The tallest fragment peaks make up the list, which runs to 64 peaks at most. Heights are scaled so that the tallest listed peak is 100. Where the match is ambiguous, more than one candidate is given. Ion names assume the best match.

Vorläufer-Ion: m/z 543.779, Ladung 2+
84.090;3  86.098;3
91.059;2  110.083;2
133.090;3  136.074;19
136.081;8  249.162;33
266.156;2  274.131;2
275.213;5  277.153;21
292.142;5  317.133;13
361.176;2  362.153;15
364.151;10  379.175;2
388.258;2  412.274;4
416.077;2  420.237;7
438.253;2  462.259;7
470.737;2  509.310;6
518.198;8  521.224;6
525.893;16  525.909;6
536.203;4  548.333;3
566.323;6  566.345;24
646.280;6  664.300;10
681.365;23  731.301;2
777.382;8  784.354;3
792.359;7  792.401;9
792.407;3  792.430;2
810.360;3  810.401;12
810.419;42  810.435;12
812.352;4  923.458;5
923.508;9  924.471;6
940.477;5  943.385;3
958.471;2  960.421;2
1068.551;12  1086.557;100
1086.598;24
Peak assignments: 86.098 Imm-L/I | 136.074 Imm-Y | 249.162 a2 | 275.213 y2 | 277.153 b2 | 292.142 internal-GPH | 412.274 y3 | 420.237 internal-GPHK | 462.259 y8^2+ | 470.737 b8^2+ | 509.310 y4 | 521.224 b4 | 566.345 y5 | 681.365 y6 | 792.401 y7-18 | 810.419 y7 | 812.352 b7 | 923.508 y8 | 940.477 b8
Best candidate: YLEDGPHKK, 99%
PTMs: none
Elemental formula: C49H75N13O15
Share of listed intensity explained: 41%
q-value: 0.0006
Protein: Lon protease (lon, A0A6F8EKQ1)
Protein positions: 571-579
Taxon: Helicobacter pylori
Observed mass: 1085.543 Da
Residues whose order the peaks leave open: none

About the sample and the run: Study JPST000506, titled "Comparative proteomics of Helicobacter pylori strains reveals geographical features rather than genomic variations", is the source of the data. Sample conditions: organism: Helicobacter pylori. The proteins were cleaved with trypsin.